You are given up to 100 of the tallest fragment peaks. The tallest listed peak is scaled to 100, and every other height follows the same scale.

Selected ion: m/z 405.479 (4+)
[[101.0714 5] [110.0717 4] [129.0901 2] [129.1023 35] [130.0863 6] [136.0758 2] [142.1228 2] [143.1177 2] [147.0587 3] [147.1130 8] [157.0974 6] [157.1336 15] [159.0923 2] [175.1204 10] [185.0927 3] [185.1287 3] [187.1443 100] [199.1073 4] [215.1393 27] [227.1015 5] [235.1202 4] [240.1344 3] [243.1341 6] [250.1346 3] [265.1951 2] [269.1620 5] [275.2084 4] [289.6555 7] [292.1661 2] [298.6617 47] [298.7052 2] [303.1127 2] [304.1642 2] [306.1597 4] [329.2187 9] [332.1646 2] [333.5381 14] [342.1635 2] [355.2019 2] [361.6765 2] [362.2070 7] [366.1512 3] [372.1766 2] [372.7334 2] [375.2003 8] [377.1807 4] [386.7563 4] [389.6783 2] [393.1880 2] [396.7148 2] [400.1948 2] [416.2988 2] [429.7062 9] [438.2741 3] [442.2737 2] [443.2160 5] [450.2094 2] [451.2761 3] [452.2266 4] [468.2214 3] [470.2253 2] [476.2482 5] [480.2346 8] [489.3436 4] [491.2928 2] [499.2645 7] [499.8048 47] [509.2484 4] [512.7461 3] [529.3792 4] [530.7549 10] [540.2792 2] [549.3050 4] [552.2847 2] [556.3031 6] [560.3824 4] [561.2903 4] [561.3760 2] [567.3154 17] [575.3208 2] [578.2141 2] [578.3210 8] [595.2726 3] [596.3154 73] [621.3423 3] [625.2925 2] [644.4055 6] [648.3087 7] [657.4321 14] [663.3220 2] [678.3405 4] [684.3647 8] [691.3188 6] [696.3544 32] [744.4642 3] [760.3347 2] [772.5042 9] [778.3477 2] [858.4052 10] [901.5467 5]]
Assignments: y1 at 147.11 | y2 at 275.21 | y4 at 489.34 | y5 at 560.38 | y6 at 657.43 | y6++ at 329.22 | y7 at 744.46 | y7++ at 372.73 | b2 at 185.13 | y1-H2O at 129.10 | y1-NH3 at 130.09 | b8-NH3 at 858.41 | b8-NH3++ at 429.71 | a2 at 157.13 | H immonium at 110.07
Hits:
- ALNNHPDISPATIKK | 90%
PTMs: none; Chemical formula: C71H119N21O22; Calculated mass: 1617.8839 Da; Matched intensity: 17%; Backbone bonds with an ion: 7 of 14; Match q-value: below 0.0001; Protein: Transcriptional regulator, LacI family (Celly_0704, F0RBS2); Protein's organism: Cellulophaga lytica; Neutral mass: 1617.887 Da
Likely also present: TIPEKDLLKR (3+), giving y1 at 175.12 | b2 at 215.14 | y3 at 416.30 | y4 at 529.38 | y6 at 772.50 | y7 at 901.55

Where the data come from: The study's record names Cellulophaga lytica and Pseudosulfitobacter pseudonitzschiae. The sample: material: cells from agar colonies; medium: RMAR agar (1.2% agar). The proteins were cleaved with trypsin. Spectra were recorded on Orbitrap Exploris 480 using HCD fragmentation.